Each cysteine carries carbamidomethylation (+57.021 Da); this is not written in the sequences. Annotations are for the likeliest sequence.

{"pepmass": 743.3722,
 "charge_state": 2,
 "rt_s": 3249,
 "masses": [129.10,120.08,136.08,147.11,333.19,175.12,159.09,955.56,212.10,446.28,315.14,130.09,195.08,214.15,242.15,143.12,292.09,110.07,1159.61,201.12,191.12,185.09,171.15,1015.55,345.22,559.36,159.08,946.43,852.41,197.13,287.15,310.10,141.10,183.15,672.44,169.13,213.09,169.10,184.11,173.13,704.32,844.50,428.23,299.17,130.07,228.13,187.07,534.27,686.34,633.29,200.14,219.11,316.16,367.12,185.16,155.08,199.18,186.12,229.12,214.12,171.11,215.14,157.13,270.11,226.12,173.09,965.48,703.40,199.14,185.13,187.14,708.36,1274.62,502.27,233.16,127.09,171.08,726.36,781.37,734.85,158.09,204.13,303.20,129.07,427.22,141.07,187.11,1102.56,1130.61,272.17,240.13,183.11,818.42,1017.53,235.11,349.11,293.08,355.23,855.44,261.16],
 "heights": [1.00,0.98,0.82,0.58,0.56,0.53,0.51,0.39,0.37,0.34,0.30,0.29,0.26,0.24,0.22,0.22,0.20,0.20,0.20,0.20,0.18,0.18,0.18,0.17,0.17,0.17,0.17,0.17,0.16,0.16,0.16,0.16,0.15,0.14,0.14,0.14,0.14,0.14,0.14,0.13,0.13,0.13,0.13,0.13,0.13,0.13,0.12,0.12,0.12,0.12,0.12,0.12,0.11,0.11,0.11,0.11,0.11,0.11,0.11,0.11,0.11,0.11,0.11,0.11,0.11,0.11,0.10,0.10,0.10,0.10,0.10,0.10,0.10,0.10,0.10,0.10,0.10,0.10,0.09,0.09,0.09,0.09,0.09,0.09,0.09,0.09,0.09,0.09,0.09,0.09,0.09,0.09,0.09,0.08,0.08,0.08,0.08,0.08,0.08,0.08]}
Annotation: y1 = 147.11, y2 = 333.19, y3 = 446.28, y4 = 559.36, y5 = 672.44, y7 = 844.50, y9 = 1015.55, y11 = 1159.61, y12 = 1274.62, y13++ = 686.34, b2 = 212.10, y1-H2O = 129.10, y1-NH3 = 130.09, y2-NH3 = 316.16, b2-NH3 = 195.08, b3-NH3 = 310.10, b4-NH3 = 367.12, a2 = 184.11, precursor-NH3++ = 734.85, internal PDG = 270.11, Imm-W = 159.09
Interpretation: NPDGSGNGDILLWK
Match confidence: firm
Mods: none; Formula: C65H100N18O22; Protein: NAD(P)-binding domain-containing protein (PHATR_18769, B5Y5M0); Residues: 209-222; Protein's organism: Phaeodactylum tricornutum; Observed mass: 1484.730 Da

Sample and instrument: Source organism: Phaeodactylum tricornutum. The sample: material: cells. The protease here was trypsin. Acquired on Q Exactive Plus.